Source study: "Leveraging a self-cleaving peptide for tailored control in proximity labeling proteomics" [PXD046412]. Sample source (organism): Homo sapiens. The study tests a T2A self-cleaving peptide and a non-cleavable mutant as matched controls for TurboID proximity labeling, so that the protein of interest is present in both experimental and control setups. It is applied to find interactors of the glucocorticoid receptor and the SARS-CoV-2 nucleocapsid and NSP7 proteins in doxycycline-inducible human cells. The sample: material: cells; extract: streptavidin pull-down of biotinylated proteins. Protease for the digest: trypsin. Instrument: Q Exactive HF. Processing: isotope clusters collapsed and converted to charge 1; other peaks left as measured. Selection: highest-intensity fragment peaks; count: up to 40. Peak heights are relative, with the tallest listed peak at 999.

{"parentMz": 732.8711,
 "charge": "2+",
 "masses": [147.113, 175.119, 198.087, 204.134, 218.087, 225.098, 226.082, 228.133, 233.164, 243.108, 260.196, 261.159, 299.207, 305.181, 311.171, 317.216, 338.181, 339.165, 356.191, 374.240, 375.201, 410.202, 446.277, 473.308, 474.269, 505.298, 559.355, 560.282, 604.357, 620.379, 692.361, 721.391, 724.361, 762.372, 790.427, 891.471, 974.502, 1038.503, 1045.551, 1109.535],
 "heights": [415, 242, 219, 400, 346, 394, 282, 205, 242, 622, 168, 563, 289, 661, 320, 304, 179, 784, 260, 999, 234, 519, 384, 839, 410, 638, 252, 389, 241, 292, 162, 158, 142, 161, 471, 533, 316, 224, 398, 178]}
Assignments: 147.113 = y1+ | 204.134 = y2+ | 225.098 = b2-H2O+ | 226.082 = b2-NH3+ | 228.133 = int NL | 243.108 = b2+ | 305.181 = y3+ | 338.181 = b3-H2O+ | 339.165 = b3-NH3+ | 356.191 = b3+ | 410.202 = b4-NH3+ | 505.298 = y5+ | 604.357 = y6+ | 724.361 = precursor-NH3++ | 790.427 = y8+ | 891.471 = y9+ | 1038.503 = y10+ | 1045.551 = y11-CH4SO+ | 1109.535 = y11+
Sequences that fit: {"QNLAM[Oxidation]TGEVSLTGK": "99%"}
Theoretical neutral mass: 1463.7290 Da
Precursor error: -0.9 ppm
Bonds covered: 10 of 13
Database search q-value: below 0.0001
From protein: Lon protease homolog, mitochondrial (LONP1, P36776)
Protein positions: 875-888
Observed mass: 1463.728 Da